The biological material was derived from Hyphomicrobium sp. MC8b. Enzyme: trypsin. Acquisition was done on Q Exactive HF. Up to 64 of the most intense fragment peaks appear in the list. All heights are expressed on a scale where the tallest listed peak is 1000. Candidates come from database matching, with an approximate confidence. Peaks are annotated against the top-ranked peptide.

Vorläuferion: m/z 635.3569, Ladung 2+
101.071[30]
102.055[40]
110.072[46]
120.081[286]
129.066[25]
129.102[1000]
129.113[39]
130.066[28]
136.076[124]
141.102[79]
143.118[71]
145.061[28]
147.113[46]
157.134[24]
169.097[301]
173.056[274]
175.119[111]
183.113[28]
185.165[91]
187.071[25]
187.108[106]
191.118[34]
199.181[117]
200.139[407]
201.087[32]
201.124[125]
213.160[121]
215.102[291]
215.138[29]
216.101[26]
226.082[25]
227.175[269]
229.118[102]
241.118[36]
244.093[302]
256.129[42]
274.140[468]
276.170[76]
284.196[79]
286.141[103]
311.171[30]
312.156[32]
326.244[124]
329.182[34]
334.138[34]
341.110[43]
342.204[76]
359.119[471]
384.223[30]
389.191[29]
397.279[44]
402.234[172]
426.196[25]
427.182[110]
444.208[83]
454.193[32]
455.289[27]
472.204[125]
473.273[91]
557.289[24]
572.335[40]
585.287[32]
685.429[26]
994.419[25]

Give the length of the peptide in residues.
A total of 13 residues.

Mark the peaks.
y_3 +PAS 274.140
y_4 +K 402.234
y_5 +A 473.273
y_6 +V 572.335
y_7 +L 685.429
b_2 +DG 173.056
b_3 +A 244.093
b_4 +D 359.119
b_5 +I 472.204
b_6 +L 585.287
y_3-H2O 256.129
y_4-H2O 384.223
b_3-H2O 226.082
b_4-H2O 341.110
b_5-H2O 454.193
a_2 145.061
a_3 216.101
a_5 444.208
a_6 557.289
internal-LVA 284.196
internal-LLV 326.244
internal-DIL 342.204
internal-LLVA 397.279
internal-DILL 455.289

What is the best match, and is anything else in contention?
DGADILLVAKPAS (0.99)

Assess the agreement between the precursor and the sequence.
The expected m/z is 635.3561, making the error +1.3 ppm.

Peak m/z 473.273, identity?
The peak at m/z 473.273 is y_5: the last 5 residues (AKPAS), charge 1+.